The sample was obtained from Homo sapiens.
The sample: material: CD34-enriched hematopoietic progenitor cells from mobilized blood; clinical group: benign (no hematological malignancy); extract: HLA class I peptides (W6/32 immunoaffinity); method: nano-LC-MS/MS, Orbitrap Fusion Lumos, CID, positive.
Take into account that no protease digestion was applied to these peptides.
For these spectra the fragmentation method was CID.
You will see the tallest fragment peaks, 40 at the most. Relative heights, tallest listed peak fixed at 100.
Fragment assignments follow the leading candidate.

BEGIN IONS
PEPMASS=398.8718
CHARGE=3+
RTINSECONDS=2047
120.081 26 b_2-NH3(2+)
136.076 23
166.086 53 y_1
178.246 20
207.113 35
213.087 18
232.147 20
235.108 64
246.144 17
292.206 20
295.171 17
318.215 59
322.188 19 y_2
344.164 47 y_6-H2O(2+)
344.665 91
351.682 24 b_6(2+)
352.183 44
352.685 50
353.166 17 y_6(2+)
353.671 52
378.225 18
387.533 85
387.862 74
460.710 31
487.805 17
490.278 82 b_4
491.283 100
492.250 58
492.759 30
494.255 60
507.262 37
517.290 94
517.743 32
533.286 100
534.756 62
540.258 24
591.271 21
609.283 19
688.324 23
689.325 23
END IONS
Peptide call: VRFSPDGNRF
Posterior probability: 0.90
PTMs: none | Calculated monoisotopic mass: 1193.5942 Da | Precursor error: -0.5 ppm | From protein: WD repeat-containing protein 1 (WDR1, O75083) | Residues: 195-204 | Observed mass: 1193.594 Da | Order taken from the database: V1-S4, P5-D6, G7-N8